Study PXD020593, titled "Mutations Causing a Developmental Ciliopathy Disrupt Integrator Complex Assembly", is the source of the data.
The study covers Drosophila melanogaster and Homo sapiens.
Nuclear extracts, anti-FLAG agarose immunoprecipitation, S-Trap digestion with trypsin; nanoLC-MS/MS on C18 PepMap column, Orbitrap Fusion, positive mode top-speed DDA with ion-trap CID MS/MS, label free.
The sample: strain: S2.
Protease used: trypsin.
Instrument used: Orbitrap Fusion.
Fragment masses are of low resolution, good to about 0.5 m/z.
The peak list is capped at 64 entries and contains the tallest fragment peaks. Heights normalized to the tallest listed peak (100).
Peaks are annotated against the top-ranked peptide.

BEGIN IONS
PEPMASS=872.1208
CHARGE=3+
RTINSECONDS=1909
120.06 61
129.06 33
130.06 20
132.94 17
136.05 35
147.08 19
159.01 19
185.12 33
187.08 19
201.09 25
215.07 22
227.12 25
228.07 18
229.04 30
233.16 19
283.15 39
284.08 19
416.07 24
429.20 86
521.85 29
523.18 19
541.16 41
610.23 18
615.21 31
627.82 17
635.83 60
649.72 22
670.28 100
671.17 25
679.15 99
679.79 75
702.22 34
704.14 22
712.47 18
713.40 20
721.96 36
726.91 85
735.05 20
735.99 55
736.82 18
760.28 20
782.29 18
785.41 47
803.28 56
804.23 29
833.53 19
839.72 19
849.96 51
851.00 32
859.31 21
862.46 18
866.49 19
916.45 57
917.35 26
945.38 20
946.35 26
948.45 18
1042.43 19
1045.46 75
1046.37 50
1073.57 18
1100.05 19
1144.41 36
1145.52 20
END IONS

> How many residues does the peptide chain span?
Peptide length = 22 residues.

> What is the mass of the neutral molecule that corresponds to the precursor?
Subtract 1.00728 from the m/z and multiply the result by 3: 2613.341 Da.

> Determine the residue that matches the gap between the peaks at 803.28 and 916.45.
The separation is 113.17, consistent with leucine or isoleucine (L/I) at residue mass 113.08.

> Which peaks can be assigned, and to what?
147.08 is y(1) | 429.20 is y(4) | 215.07 is y(4) 2+ | 615.21 is y(5) | 702.22 is y(6) | 803.28 is y(7) | 916.45 is y(8) | 1045.46 is y(9) | 523.18 is y(9) 2+ | 1144.41 is y(10) | 1100.05 is y(19) 2+ | 416.07 is b(3) | 1042.43 is b(8) | 521.85 is b(8) 2+ | 635.83 is b(10) 2+ | 679.15 is b(11) 2+ | 735.99 is b(12) 2+ | 785.41 is b(13) 2+ | 849.96 is b(14) 2+ | 129.06 is y(1)-H2O | 670.28 is b(11)-H2O 2+ | 726.91 is b(12)-H2O 2+ | 136.05 is Y immonium | 159.01 is W immonium | 804.23 is y(7) M+1 | 917.35 is y(8) M+1 | 1046.37 is y(9) M+1 | 1145.52 is y(10) M+1

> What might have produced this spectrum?
DYHLLREDLDSLVELTSWPGKK (near certain, 99%)

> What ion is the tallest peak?
The ion at m/z 670.28 is b(11)-H2O 2+, corresponding to the first 11 residues (DYHLLREDLDS), charge 2+ after loss of water.

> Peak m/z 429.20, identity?
The annotation at m/z 429.20 is y(4), which stands for the last 4 residues (PGKK), charge 1+.

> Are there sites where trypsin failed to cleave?
2 skipped, after R6 and K21.

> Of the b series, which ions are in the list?
b3, b8, b10, b11, b12, b13 and b14.